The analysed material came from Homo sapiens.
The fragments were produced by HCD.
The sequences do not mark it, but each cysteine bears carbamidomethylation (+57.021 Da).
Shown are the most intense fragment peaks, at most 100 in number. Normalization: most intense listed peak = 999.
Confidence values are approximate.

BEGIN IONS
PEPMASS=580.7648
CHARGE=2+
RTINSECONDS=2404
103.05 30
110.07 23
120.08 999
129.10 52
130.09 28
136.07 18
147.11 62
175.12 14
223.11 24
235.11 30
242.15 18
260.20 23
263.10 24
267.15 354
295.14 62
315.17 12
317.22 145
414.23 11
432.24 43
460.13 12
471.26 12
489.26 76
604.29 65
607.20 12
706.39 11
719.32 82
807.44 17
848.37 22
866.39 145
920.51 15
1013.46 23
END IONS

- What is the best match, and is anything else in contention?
  - FFFDDGN[Deamidated]GLK (confident)

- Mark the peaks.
  y1 147.11; y2 260.20; y3 317.22; y4 432.24; y5 489.26; y6 604.29; y7 719.32; y8 866.39; y9 1013.46; b2 295.14; y1-H2O 129.10; y1-NH3 130.09; y4-H2O 414.23; y8-H2O 848.37; a2 267.15; internal FD-CO 235.11; internal FD 263.10; immonium F 120.08